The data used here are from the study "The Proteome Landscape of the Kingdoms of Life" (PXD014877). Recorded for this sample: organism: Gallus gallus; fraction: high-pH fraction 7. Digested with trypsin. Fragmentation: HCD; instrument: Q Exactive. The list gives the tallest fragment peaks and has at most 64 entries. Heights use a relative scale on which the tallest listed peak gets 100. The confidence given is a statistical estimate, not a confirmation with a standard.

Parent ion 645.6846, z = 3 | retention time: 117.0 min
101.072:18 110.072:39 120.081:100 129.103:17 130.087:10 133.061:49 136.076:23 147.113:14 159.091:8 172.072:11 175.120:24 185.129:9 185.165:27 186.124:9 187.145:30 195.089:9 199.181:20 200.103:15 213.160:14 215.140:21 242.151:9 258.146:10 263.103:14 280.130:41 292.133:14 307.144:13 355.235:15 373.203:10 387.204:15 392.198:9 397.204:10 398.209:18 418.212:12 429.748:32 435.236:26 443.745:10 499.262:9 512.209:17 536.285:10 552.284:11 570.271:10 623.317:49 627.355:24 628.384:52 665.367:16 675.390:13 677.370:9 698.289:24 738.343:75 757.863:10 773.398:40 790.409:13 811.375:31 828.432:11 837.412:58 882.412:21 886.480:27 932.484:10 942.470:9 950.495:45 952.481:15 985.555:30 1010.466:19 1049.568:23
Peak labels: immonium Y at 136.08; y1 at 175.12; a2 at 187.15; b2 at 215.14; b6++ at 387.20; y3-NH3 at 418.21; y3 at 435.24; b7++ at 443.75; y4 at 536.29; y5 at 623.32; y6 at 738.34; b6 at 773.40; y7 at 837.41; b7 at 886.48; y8-H2O at 932.48; y8 at 950.50; b8 at 985.56; y9 at 1049.57
Best candidate: TLVK[Carbamidomethyl]NC[Carbamidomethyl]IVLVDSTPYR (leaning, 70%)
Neutral mass: 1934.032 Da